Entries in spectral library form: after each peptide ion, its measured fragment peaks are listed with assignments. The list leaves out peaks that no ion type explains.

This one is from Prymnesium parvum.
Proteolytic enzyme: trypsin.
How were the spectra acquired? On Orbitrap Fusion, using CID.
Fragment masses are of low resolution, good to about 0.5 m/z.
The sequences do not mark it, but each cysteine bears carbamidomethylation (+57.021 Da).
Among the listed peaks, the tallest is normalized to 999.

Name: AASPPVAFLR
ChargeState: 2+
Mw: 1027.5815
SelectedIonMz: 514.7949
Mz: [175.15, 230.14, 271.23, 288.30, 400.24, 434.74, 443.77, 479.31, 505.28, 505.83, 594.42, 702.40, 741.46, 799.57, 886.59]
RelativeIntensity: [24, 35, 36, 23, 408, 252, 532, 23, 55, 999, 23, 35, 20, 115, 67]
assignment: ["y1", "b3", "y2-NH3", "y2", "y7^2", "y8-H2O^2", "y8^2", "y9^2", "b6-H2O", "precursor-H2O^2", "b7", "y6", "b8", "y7", "y8"]
Chance of being right: 0.99

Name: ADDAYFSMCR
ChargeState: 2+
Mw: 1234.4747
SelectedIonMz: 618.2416
Mz: [301.97, 335.19, 345.07, 373.14, 448.21, 466.30, 536.25, 537.13, 553.20, 554.23, 609.30, 665.32, 683.25, 700.35, 701.19, 863.48, 864.33]
RelativeIntensity: [123, 79, 71, 179, 58, 103, 461, 90, 527, 190, 659, 72, 355, 999, 299, 653, 106]
assignment: ["b3", "y2", "a4", "b4", "y3-H2O", "y3", "b5", "b5 M+1", "y4", "y4 M+1", "precursor-H2O^2", "b6-H2O", "b6", "y5", "y5 M+1", "y6", "y6 M+1"]
Chance of being right: 0.99

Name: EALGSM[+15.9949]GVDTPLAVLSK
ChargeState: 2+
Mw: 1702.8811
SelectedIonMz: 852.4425
Mz: [347.33, 440.35, 446.17, 587.26, 612.39, 644.18, 662.35, 696.05, 727.46, 752.33, 828.59, 843.51, 858.45, 943.56, 959.43, 977.39, 1042.52, 1099.65, 1246.71, 1258.53, 1339.71, 1357.79]
RelativeIntensity: [514, 186, 305, 191, 163, 252, 168, 184, 698, 990, 245, 415, 190, 974, 327, 224, 231, 999, 273, 202, 314, 423]
assignment: ["y3", "b5-H2O", "y4", "b6-H2O", "y6-H2O", "b7-H2O", "b7", "y14^2", "y7", "y15^2", "y8", "precursor-H2O^2", "b9-H2O", "y9", "b10-H2O", "b10", "y10", "y11", "y12", "b13", "b14-H2O", "b14"]
Chance of being right: 0.99

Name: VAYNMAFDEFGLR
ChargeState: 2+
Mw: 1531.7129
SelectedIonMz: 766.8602
Mz: [345.17, 431.13, 448.24, 492.41, 534.31, 551.23, 562.23, 579.28, 621.33, 633.39, 650.30, 681.79, 736.39, 757.85, 780.37, 797.32, 883.50, 954.49, 955.44, 1085.57, 1199.62, 1358.64, 1362.69]
RelativeIntensity: [264, 94, 85, 183, 77, 73, 153, 164, 150, 193, 220, 397, 540, 187, 138, 70, 999, 898, 76, 229, 320, 154, 101]
assignment: ["y3", "b4-NH3", "b4", "y4", "y9-H2O^2", "a5", "b5-NH3", "b5", "y5", "b6-NH3", "b6", "y11^2", "y6", "precursor-H2O^2", "b7-NH3", "b7", "y7", "y8", "y8 M+1", "y9", "y10", "b12", "y11"]
Chance of being right: 0.99

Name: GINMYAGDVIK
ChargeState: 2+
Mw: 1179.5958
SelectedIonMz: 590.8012
Mz: [260.31, 285.23, 416.21, 474.23, 505.74, 531.39, 579.26, 581.81, 602.23, 633.26, 650.29, 765.41, 896.53, 1010.62]
RelativeIntensity: [110, 204, 121, 157, 352, 591, 172, 930, 309, 136, 277, 999, 198, 489]
assignment: ["y2", "b3", "b4", "y4", "y9^2", "y5", "b5", "precursor-H2O^2", "y6", "b6-NH3", "b6", "y7", "y8", "y9"]
Chance of being right: 0.99

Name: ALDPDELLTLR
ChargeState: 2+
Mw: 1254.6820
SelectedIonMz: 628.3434
Mz: [185.13, 288.23, 300.14, 389.28, 397.25, 478.81, 502.36, 512.26, 536.31, 615.47, 619.35, 641.22, 744.39, 754.35, 859.60, 867.47, 950.48, 956.58, 957.50, 968.55, 1071.64, 1081.54]
RelativeIntensity: [53, 50, 344, 219, 11, 443, 138, 15, 457, 78, 100, 39, 47, 115, 36, 150, 12, 999, 29, 37, 645, 32]
assignment: ["b2", "y2", "b3", "y3", "b4", "y8^2", "y4", "b5", "y9^2", "y5", "precursor-H2O^2", "b6", "y6", "b7", "y7", "b8", "b9-H2O", "y8", "y8 M+1", "b9", "y9", "b10"]
Chance of being right: 0.99